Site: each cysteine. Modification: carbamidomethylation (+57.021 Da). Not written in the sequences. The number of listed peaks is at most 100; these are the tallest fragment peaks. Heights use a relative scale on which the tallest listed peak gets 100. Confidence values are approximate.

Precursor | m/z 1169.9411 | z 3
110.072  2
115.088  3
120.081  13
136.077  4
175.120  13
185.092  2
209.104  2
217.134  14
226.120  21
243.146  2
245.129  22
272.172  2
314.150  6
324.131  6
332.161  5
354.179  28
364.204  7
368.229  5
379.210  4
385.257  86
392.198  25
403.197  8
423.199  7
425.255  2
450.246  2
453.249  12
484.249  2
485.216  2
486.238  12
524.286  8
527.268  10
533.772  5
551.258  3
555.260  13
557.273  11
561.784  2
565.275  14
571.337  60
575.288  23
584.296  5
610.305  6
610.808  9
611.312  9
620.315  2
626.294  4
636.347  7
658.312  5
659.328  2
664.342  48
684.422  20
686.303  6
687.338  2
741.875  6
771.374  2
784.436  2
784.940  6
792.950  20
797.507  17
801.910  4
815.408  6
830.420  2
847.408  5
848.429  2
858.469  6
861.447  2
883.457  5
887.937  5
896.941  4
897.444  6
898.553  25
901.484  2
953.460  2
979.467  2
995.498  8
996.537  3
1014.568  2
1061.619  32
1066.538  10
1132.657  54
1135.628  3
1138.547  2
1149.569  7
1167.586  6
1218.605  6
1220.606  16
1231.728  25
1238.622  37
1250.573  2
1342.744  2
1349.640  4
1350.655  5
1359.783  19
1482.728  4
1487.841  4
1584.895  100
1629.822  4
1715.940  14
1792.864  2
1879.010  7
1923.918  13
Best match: IQHADVPSFATAPFFYMPQQVAYTLLWPLR
Confidence: confident, 99%
PTMs: none
Theoretical neutral mass: 3506.7849 Da
Error: +4.7 ppm
Intensity explained: 87%
Protein: Tubulin--tyrosine ligase-like protein 12 (TTLL12, Q14166)
Location: 201-230
Observed mass: 3506.801 Da
Order not shown by the fragments: I1-H3, P7-S8, P13-F14, P28-L29
Fragment ions:
1584.895: y13
385.257: y3
571.337: y4
1132.657: y9
664.342: b6
1238.622: b12
1061.619: y8
354.179: int PQQ
898.553: y7
392.198: int PFF
1231.728: y10
575.288: b11-H2O++
245.129: int PF
226.120: int PQ
684.422: y5
792.950: y13++
1359.783: y11
797.507: y6
1220.606: b12-H2O
1715.940: y14
217.134: int PF-CO
565.275: b5
555.260: int PFFY
1923.918: b17
120.081: imm. F
175.120: y1
453.249: int PQQV
1066.538: b10
611.312: b12-H2O++ isotope
610.808: b12-H2O++
524.286: int PQQVA
403.197: int PSFA
995.498: b9
1879.010: y15
1149.569: b11-H2O
423.199: int HADV
636.347: a6
858.469: y14++
686.303: int PFFYM
1167.586: b11
897.444: b16++ isotope
314.150: int PSF-H2O
815.408: b15++
741.875: b14++
324.131: int HAD
368.229: y3-NH3
332.161: int PSF
887.937: b16-H2O++
533.772: b10++
584.296: b11++
896.941: b16++
1629.822: b15
1487.841: y12
136.077: imm. Y
379.210: b3
1792.864: b16
830.420: b8-H2O
784.436: y13-NH3++
185.092: int PS
450.246: b4
848.429: b8
953.460: b17-H2O++
110.072: imm. H
485.216: int MPQQ
209.104: int HA

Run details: The material is from Homo sapiens. Proteolytic enzyme: trypsin. The method of fragmentation was HCD.